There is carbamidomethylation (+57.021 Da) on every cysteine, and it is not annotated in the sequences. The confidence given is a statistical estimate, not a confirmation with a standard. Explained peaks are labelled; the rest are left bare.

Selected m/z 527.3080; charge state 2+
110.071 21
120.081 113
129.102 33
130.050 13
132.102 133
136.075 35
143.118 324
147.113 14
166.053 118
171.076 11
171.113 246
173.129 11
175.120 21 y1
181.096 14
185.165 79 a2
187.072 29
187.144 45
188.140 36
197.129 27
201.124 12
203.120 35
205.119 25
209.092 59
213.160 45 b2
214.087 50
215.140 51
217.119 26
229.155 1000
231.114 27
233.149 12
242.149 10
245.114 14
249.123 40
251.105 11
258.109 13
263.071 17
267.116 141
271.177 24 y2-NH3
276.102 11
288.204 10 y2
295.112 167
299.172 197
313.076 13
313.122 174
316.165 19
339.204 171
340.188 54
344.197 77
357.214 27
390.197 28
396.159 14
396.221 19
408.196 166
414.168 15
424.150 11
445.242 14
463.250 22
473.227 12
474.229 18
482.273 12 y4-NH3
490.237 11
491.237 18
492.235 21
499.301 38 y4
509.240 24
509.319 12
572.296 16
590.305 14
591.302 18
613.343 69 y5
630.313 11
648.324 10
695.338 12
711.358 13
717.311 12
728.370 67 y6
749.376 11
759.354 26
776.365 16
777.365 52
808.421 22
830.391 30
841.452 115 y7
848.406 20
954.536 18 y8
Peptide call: VLLDNPNIR
How sure: 90%
Next best: none
Modifications: none
Error: +3.4 ppm
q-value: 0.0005
Organism: Danio rerio

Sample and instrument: Species of origin: Danio rerio. Conditions of this sample: material: gut; genotype: wild type. Peptides were generated by digestion with trypsin. Fragmentation was carried out by HCD, with Orbitrap Exploris 480 as the instrument.